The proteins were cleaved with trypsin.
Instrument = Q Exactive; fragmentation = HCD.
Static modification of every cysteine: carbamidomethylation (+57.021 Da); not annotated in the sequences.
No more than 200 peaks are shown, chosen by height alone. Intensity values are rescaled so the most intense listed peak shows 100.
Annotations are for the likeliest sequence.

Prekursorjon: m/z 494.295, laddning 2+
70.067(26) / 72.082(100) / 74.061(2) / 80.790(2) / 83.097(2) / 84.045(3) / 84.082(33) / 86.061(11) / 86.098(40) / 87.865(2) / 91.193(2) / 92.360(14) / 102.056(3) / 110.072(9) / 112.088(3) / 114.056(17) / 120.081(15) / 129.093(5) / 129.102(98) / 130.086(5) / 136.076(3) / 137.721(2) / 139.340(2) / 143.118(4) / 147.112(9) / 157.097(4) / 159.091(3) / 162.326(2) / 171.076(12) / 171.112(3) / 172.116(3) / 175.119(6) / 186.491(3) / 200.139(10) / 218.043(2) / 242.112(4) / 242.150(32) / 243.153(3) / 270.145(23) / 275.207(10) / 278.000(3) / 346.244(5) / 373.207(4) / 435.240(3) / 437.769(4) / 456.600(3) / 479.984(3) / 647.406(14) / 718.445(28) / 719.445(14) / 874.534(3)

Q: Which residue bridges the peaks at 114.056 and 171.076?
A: Taking the difference yields 57.020, in agreement with glycine (G), residue mass 57.021.

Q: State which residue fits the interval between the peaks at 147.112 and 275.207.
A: The step is 128.095; lysine (K) has residue mass 128.095 and matches it.

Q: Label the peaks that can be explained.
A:
y1: 147.112
y2: 275.207
y3: 346.244
y6: 647.406
y7: 718.445
y9: 874.534
y9++: 437.769
b1: 114.056
b2: 171.076
b3: 270.145
y1-H2O: 129.102
y1-NH3: 130.086
a1: 86.061
a3: 242.150
VA-CO internal: 143.118
GV internal: 157.097
VA internal: 171.112
AK internal: 200.139
ASTL internal: 373.207
immonium V: 72.082
immonium K-NH3: 84.082
immonium L/I: 86.098
a3 isotope: 243.153
y7 isotope: 719.445

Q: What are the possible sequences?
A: (+42.01)-AGVASTLAKK [99%]

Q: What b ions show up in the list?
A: b1, b2 and b3.

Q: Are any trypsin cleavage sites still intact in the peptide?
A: The missed-cleavage count is 1, with no cut after K9.